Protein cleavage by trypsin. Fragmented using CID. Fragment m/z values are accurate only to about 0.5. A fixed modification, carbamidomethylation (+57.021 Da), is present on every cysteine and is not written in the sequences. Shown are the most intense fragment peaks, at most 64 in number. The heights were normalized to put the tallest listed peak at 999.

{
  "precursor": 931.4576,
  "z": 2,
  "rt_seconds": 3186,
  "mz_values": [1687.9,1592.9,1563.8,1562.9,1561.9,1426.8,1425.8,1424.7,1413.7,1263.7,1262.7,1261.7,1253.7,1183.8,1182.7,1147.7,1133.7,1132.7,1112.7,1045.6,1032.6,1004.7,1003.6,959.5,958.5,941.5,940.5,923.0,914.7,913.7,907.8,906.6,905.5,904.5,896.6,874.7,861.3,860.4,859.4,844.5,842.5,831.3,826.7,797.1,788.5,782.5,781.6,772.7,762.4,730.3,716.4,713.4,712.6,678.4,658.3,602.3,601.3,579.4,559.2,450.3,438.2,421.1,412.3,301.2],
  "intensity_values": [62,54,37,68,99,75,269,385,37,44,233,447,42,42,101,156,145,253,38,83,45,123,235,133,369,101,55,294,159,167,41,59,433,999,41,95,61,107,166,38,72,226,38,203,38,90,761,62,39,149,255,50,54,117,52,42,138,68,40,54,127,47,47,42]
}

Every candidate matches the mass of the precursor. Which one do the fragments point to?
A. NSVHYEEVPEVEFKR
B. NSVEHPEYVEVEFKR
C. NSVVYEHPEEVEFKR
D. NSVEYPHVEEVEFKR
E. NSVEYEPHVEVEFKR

A, which is NSVHYEEVPEVEFKR. Series b and y, matched ions: 21 for A, 12 for B, 10 for C, 11 for D and 12 for E.

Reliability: 99%
What each peak is: 904.5 (y7) | 781.6 (y12²⁺) | 1261.7 (y10) | 905.5 (y7 M+1) | 1424.7 (y11) | 958.5 (b8) | 1425.8 (y11 M+1) | 1132.7 (y9) | 1003.6 (y8) | 1262.7 (y10 M+1) | 831.3 (a7 or y13²⁺) | 859.4 (b7) | 730.3 (b6) | 1133.7 (y9 M+1) | 601.3 (b5) | 959.5 (b8 M+1) | 438.2 (b4) | 1004.7 (y8 M+1) | 678.4 (y5) | 860.4 (b7 M+1) | 941.5 (b8-NH3) | 1561.9 (y12) | 874.7 (y14²⁺) | 842.5 (b7-NH3) | 1562.9 (y12 M+1) | 579.4 (y4) | 1687.9 (b14) | 940.5 (b8-H2O) | 450.3 (y3) | 421.1 (b4-NH3) | 301.2 (b3) | 602.3 (b5 M+1) | 844.5 (b14²⁺)